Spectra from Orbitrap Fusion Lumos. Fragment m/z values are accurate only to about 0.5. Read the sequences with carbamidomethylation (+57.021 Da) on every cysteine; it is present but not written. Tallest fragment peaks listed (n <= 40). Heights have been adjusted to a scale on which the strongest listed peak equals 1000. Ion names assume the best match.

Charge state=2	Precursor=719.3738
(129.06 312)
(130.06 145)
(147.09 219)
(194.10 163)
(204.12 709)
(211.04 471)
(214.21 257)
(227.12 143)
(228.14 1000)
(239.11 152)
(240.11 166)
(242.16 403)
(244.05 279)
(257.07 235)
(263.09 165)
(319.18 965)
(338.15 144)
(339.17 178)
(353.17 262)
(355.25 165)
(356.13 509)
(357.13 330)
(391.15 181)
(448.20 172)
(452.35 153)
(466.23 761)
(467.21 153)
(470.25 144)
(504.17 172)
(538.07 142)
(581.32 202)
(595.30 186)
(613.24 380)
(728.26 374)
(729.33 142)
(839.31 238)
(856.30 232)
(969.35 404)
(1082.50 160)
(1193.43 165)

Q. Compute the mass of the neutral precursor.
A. (m/z − 1.00728) × 2 = 1436.733 Da.

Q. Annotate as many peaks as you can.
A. {"129.06": "y1-H2O", "147.09": "y1", "227.12": "y2-NH3", "244.05": "y2", "339.17": "y3-H2O", "470.25": "y4", "581.32": "y5-H2O", "728.26": "y6", "729.33": "y6 iso1", "839.31": "b6", "856.30": "y7", "969.35": "y8"}

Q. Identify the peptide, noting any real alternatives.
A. Y[+79.9663]KPIQEEIIPK (very high)

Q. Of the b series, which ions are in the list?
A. b6.

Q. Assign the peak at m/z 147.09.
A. Identity of m/z 147.09: y1 - the last residue (K), charge 1+.

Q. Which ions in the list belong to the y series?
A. y1, y2, y4, y6, y7 and y8.